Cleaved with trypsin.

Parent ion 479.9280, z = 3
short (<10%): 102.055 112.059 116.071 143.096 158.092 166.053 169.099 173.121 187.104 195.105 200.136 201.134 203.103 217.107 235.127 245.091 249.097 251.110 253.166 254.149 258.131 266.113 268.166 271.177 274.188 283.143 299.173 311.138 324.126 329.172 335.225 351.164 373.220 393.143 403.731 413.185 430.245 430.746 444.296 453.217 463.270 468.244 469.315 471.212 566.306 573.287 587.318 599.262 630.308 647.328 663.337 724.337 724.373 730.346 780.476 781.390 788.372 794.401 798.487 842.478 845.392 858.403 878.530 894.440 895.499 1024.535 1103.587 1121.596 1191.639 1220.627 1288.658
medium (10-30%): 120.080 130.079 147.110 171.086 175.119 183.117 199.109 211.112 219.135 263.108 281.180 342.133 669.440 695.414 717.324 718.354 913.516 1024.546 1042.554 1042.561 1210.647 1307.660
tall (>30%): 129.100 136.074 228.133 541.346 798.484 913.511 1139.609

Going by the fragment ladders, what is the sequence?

The precursor appears at m/z 479.9280 with charge 3+; its neutral mass is 1436.762 Da.

In the y series, reading runs from the C-terminus and begins at water plus a proton (19.018):
y1 175.119: +156.101 = R
y2 274.188: +99.069 = V
y4 444.296: +170.108 = possibly A + V, or G + L/I
y5 541.346: +97.050 = P
y6 669.440: +128.094 = K
y7 798.484: +129.044 = E
y8 913.511: +115.027 = possibly D
y9 1042.554: +129.043 = E
y10 1139.609: +97.055 = P
y11 1210.647: +71.038 = A
Step from the last y ion to MH+: 227.12 = possibly A + R, or L/I + N, or Q + V

The b series is read from the N-terminus and starts from a proton (1.007):
b2 228.133: +227.126 = possibly A + R, or L/I + N, or Q + V
b3 299.173: +71.040 = A

That gives (227.126 Da)APE(115.027 Da)EKP(170.108 Da)VR; these steps do not settle the rest.

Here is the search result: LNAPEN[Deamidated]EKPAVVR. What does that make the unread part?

227.126: LN, 227.127 by calculation
115.027: N[Deamidated], 115.027 by calculation
170.108: AV, 170.106 by calculation
The whole peptide comes to 1436.762 Da, against 1436.762 measured.

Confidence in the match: firm, 99%
Matched peaks: 102.055: imm. E | 158.092: y1-NH3 | 169.099: int(AP) | 175.119: y1 | 228.133: b2 | 268.166: int(PAV) | 271.177: y5^2 | 274.188: y2 | 283.143: int(NAP) | 299.173: b3 | 335.225: y6^2 | 342.133: int(PEN[Deamidated]) | 444.296: y4 | 541.346: y5 | 669.440: y6 | 780.476: y7-H2O | 798.484: y7 | 895.499: y8-H2O | 913.511: y8 | 1024.546: y9-H2O | 1042.554: y9 | 1121.596: y10-H2O | 1139.609: y10 | 1210.647: y11 | 1307.660: y12-NH3